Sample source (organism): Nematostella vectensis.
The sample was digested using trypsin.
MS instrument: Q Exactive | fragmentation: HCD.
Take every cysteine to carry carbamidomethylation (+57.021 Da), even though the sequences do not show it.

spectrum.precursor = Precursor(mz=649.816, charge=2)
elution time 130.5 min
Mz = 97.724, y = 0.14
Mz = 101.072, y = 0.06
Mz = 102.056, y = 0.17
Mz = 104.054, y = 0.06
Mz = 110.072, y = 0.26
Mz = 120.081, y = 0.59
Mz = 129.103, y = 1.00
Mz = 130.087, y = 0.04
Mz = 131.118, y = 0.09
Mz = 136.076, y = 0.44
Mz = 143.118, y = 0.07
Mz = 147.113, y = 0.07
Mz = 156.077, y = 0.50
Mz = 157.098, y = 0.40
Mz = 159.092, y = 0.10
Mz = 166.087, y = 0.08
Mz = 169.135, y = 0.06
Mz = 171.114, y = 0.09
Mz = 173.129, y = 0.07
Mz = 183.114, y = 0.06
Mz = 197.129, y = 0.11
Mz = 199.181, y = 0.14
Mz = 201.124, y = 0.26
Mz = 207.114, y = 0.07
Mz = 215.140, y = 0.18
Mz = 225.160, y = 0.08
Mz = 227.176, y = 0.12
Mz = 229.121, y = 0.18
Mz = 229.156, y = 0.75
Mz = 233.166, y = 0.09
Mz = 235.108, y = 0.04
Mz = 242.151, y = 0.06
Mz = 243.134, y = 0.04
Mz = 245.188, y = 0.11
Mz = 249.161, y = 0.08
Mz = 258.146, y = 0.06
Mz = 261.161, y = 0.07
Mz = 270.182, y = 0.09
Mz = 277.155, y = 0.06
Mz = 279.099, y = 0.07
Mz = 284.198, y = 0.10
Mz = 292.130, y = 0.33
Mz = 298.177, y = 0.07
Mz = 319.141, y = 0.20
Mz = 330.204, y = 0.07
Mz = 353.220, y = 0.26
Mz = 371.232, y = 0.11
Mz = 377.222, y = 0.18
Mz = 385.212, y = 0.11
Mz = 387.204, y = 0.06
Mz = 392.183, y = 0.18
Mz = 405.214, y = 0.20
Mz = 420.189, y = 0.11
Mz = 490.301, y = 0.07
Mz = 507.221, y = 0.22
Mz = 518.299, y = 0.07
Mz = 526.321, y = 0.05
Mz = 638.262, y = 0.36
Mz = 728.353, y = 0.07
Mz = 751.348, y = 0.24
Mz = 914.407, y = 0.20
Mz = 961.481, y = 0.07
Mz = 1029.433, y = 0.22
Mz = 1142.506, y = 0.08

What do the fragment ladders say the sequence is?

Since the precursor at m/z 649.816 has charge 2+, its neutral mass is 1297.617 Da.

The y series goes from the C-terminus, and its starting value is water plus a proton (19.018):
y1 156.077: +137.059 = H
y2 319.141: +163.064 = Y
y3 420.189: +101.048 = T
y4 507.221: +87.032 = S
y5 638.262: +131.041 = M
y6 751.348: +113.086 = L/I
y7 914.407: +163.059 = Y
y8 1029.433: +115.026 = D
Final y -> MH+: 269.19 = a mass that would fit L/I + R

b ions in order from the N-terminus, measured from a proton (1.007):
b? 157.098: +156.091 = a mass that would fit R, or G + V
b? 270.182: +113.084 = L/I
b? 385.212: +115.030 = D

Partial sequence: [156.091]LDYLMSTYH. L stands for leucine or isoleucine, which have the same mass.

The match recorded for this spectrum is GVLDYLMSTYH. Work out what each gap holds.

156.091: GV, 156.090 by calculation
Peptide mass: 1297.601 Da (calculated).

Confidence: secure
Peak identities: 104.054 immonium M; 110.072 immonium H; 129.103 a2; 136.076 immonium Y; 156.077 y1; 157.098 b2; 201.124 int(LD-CO); 229.121 int(LD); 249.161 int(YL-CO); 270.182 b3; 277.155 int(YL); 279.099 int(DY); 319.141 y2; 385.212 b4; 392.183 int(LDY); 420.189 y3; 507.221 y4; 638.262 y5; 751.348 y6; 914.407 y7; 1029.433 y8